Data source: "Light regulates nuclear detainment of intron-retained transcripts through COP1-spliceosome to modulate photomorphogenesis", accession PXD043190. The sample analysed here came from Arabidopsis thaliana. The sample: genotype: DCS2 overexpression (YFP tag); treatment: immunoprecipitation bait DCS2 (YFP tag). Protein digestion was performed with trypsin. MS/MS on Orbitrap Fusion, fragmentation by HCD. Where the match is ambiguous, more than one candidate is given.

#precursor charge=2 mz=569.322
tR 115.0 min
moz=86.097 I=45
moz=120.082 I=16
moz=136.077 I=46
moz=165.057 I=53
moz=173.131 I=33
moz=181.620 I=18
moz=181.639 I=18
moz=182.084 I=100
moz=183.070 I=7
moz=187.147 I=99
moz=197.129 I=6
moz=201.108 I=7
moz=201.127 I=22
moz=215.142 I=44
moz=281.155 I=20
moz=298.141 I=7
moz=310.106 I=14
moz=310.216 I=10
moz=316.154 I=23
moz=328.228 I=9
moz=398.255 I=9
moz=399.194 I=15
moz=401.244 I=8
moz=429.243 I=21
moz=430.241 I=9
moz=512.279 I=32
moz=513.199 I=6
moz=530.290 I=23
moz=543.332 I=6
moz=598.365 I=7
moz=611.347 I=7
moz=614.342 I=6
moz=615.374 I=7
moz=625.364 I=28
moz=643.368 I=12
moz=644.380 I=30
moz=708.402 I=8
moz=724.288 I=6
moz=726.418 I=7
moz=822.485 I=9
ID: TILSDLITVY
Confidence: almost certain, 99%
PTMs: none
Share of listed intensity explained: 66%
Observed mass: 1136.629 Da
Stretches of unproven order: T1-I2, S4-D5, L6-T8
Fragment matches: 182.08 is y1 +Y, 281.16 is y2 +V, 215.14 is b2 +TI, 328.23 is b3 +L, 530.29 is b5 +SD, 197.13 is b2-H2O, 310.22 is b3-H2O, 512.28 is b5-H2O, 625.36 is b6-H2O, 187.15 is a2, 173.13 is internal LS-CO, 201.13 is internal LS, 316.15 is internal LSD, 429.24 is internal ILSD, 86.10 is Imm-L/I, 136.08 is Imm-Y